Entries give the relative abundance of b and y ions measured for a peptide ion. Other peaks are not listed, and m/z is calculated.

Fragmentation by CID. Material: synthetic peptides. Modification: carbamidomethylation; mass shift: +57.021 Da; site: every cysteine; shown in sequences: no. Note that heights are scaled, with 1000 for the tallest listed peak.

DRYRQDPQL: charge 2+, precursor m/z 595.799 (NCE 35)
417.70,1000 [b6++]
357.21,470 [y3]
834.39,430 [b6]
538.29,170 [y8++]
360.18,100 [b5++]
530.25,40 [b8++]
719.36,40 [b5]
919.46,10 [y7]

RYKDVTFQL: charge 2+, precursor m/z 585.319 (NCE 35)
519.77,1000 [b8++]
563.29,460 [b4]
910.48,410 [b7]
662.36,200 [b5]
763.41,150 [b6]
260.16,110 [y2]
607.34,80 [y5]
407.23,70 [y3]
448.27,60 [b3]
320.17,40 [b2]
455.74,40 [b7++]
508.28,40 [y4]

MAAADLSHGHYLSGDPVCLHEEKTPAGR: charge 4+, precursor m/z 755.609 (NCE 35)
939.78,1000 [y26+++]
747.38,550 [y13++]
876.92,520 [y16++]
963.46,420 [y27+++]
916.10,410 [y25+++]
892.43,390 [y24+++]
933.46,350 [y17++]
577.76,250 [b11++]
816.39,220 [y22+++]
833.40,220 [y15++]
854.38,200 [b9]
634.30,180 [b12++]
1014.99,140 [y18++]
496.22,130 [b10++]
787.38,120 [y21+++]
741.69,100 [y20+++]
677.81,90 [b13++]
804.89,80 [y14++]
991.44,80 [b10]
649.32,70 [y11++]
400.23,60 [y4]
501.28,60 [y5]
887.46,60 [y8]
629.37,50 [y6]
698.85,50 [y12++]
706.32,50 [b14++]
711.66,50 [b20+++]
797.36,50 [b8]
274.12,40 [b3]
498.59,40 [y13+++]
512.76,40 [y9++]
840.39,40 [b23+++]
1024.52,40 [y9]
460.19,30 [b5]
569.30,30 [y10++]
573.27,30 [b6]
861.90,30 [b17++]
874.07,30 [b24+++]
941.91,30 [b18++]
1112.03,30 [y20++]
660.30,20 [b7]
665.97,20 [b19+++]
677.00,20 [y18+++]
763.84,20 [b15++]
930.10,20 [b26+++]
998.46,20 [b19++]
1066.99,20 [b20++]
1083.52,20 [y19++]
1154.50,20 [b11]
1396.70,20 [y12]
345.16,10 [b4]
536.93,10 [y14+++]
628.28,10 [b18+++]
812.36,10 [b16++]
906.42,10 [b25+++]

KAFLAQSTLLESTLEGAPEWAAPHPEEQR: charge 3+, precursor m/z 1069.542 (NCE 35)
892.43,1000 [y7]
1446.68,710 [y12]
723.84,540 [y12++]
658.32,510 [y5]
963.46,420 [y8]
1374.17,420 [y25++]
1275.16,400 [b24++]
1760.94,310 [b17]
1034.50,280 [y9]
659.39,250 [b6]
1338.65,220 [y24++]
1002.97,200 [y18++]
1231.10,190 [y22++]
1539.76,170 [y28++]
960.55,150 [b9]
1202.68,140 [b11]
1430.71,140 [y26++]
1517.71,140 [y13]
1124.04,130 [y20++]
1452.72,130 [b27++]
1632.88,130 [b15]
787.87,120 [y14++]
1220.58,120 [y10]
1574.73,120 [y14]
446.72,110 [y7++]
610.79,110 [y10++]
1180.58,110 [y21++]
1503.84,100 [b14]
795.37,90 [y6]
845.46,90 [b16++]
531.33,80 [b5]
959.46,80 [y17++]
759.36,70 [y13++]
1122.58,70 [b21++]
1388.20,70 [b26++]
1703.78,70 [y15]
432.22,60 [y3]
460.29,60 [b4]
482.24,60 [y8++]
852.39,60 [y15++]
994.02,60 [b19++]
1073.64,60 [b10]
1289.71,60 [b12]
746.42,50 [b7]
847.47,50 [b8]
929.50,50 [b18++]
1158.10,50 [b22++]
1206.63,50 [b23++]
1349.62,50 [y11]
1390.76,50 [b13]
398.19,40 [y6++]
880.98,40 [b17++]
908.93,40 [y16++]
1689.91,40 [b16]
1323.68,30 [b25++]
303.18,20 [y2]
480.78,20 [b9++]
537.32,20 [b10++]
601.84,20 [b11++]
675.32,20 [y11++]
752.42,20 [b14++]
816.95,20 [b15++]
1087.06,20 [b20++]
1987.04,20 [b19]
517.75,10 [y9++]
561.26,10 [y4]
645.36,10 [b12++]

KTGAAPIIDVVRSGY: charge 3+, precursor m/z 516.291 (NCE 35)
581.30,1000 [y5]
683.40,880 [b14++]
483.78,760 [b10++]
611.37,410 [b12++]
795.40,310 [y7]
639.38,290 [b7]
482.24,250 [y4]
454.75,210 [y8++]
398.20,180 [y7++]
434.25,180 [b9++]
376.74,170 [b8++]
533.32,160 [b11++]
680.37,140 [y6]
752.47,140 [b8]
867.49,130 [b9]
429.25,120 [b5]
326.13,110 [y3]
182.08,90 [y1]
340.69,80 [y6++]
358.21,80 [b4]
654.89,60 [b13++]
320.19,30 [b7++]
215.13,20 [b5++]
239.10,20 [y2]
526.30,20 [b6]
559.81,20 [y10++]
709.89,20 [y14++]
908.48,20 [y8]
595.33,10 [y11++]
659.36,10 [y13++]
966.56,10 [b10]

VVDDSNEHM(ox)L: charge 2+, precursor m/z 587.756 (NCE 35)
976.37,1000 [y8]
199.14,190 [b2]
861.34,170 [y7]
416.20,120 [y3]
488.69,120 [y8++]
746.31,120 [y6]
522.21,110 [b9++]
538.22,90 [y9++]
314.17,80 [b3]
659.28,80 [y5]
429.20,70 [b4]
516.23,50 [b5]
545.24,50 [y4]
759.32,40 [b7]
630.27,30 [b6]
896.37,30 [b8]
279.14,20 [y2]
1075.44,20 [y9]

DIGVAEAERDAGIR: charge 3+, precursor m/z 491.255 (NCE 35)
622.32,1000 [y12++]
544.28,150 [y10++]
229.12,60 [b2]
385.21,30 [b4]
593.81,20 [y11++]
286.14,10 [b3]
456.25,10 [b5]
508.76,10 [y9++]

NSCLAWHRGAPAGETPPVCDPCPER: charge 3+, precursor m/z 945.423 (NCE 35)
1088.99,1000 [b20++]
658.30,820 [y5]
1226.53,420 [y10]
613.77,350 [y10++]
804.87,320 [b15++]
933.36,190 [y7]
1153.53,180 [b10]
1145.02,170 [y20++]
754.35,160 [b14++]
1051.98,150 [y19++]
901.92,140 [b17++]
841.37,130 [y15++]
1129.48,110 [y9]
1180.54,110 [y21++]
1608.73,80 [b15]
1237.08,70 [y22++]
577.27,60 [b10++]
661.31,60 [b12++]
773.32,60 [y6]
983.45,60 [y18++]
1025.47,60 [b8]
1327.58,60 [y11]
853.40,50 [b16++]
689.83,40 [b13++]
792.84,40 [y14++]
869.37,40 [b7]
362.11,30 [b3]
401.21,30 [y3]
732.31,30 [b6]
905.40,30 [y17++]
1031.47,30 [b19++]
1082.49,30 [b9]
1266.05,30 [b23++]
1321.62,30 [b12]
1507.69,30 [b14]
1513.64,30 [y13]
467.18,20 [y7++]
513.24,20 [b8++]
561.24,20 [y4]
565.24,20 [y9++]
625.80,20 [b11++]
664.29,20 [y11++]
728.81,20 [y12++]
876.89,20 [y16++]
951.46,20 [b18++]
1032.42,20 [y8]
1137.51,20 [b21++]
1217.53,20 [b22++]
1681.73,20 [y15]
435.19,10 [b7++]
541.75,10 [b9++]
546.23,10 [b5]
757.32,10 [y13++]

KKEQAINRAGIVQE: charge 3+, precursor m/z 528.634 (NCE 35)
718.92,1000 [b13++]
654.89,500 [b12++]
605.36,260 [b11++]
257.65,70 [b4++]
276.12,40 [y2]
375.19,40 [y3]
349.71,30 [b6++]
484.79,30 [b8++]
520.30,30 [b9++]
443.74,20 [y8++]
548.81,20 [b10++]
728.40,20 [y13++]
886.47,20 [y8]

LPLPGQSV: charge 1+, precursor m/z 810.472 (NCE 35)
487.25,1000 [y5]
600.34,170 [y6]
606.36,110 [b6]
693.39,60 [b7]
697.39,60 [y7]
478.30,20 [b5]
333.18,10 [y3]

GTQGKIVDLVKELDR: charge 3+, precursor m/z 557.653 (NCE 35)
660.37,1000 [y5]
532.27,780 [y4]
436.76,650 [y7++]
543.81,520 [y9++]
799.43,470 [b8]
748.92,270 [b14++]
912.51,270 [b9]
759.44,260 [y6]
1011.58,260 [b10]
684.40,250 [b7]
330.69,210 [y5++]
403.23,200 [y3]
585.34,170 [b6]
506.30,160 [b10++]
175.12,150 [y1]
634.86,120 [b12++]
691.41,120 [b13++]
380.22,110 [y6++]
692.91,110 [y12++]
494.28,90 [y8++]
600.35,90 [y10++]
987.55,90 [y8]
872.52,70 [y7]
1086.62,70 [y9]
472.25,60 [b5]
456.76,50 [b9++]
664.40,50 [y11++]
342.71,40 [b7++]
400.22,40 [b8++]
290.15,30 [y2]
344.16,30 [b4]
570.34,30 [b11++]
287.14,20 [b3]
756.94,20 [y13++]
807.46,20 [y14++]

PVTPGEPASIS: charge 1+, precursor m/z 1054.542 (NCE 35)
757.37,1000 [y8]
949.50,520 [b10]
858.42,450 [y9]
581.29,210 [b6]
474.26,160 [y5]
836.41,90 [b9]
749.38,80 [b8]
452.25,60 [b5]
678.35,10 [b7]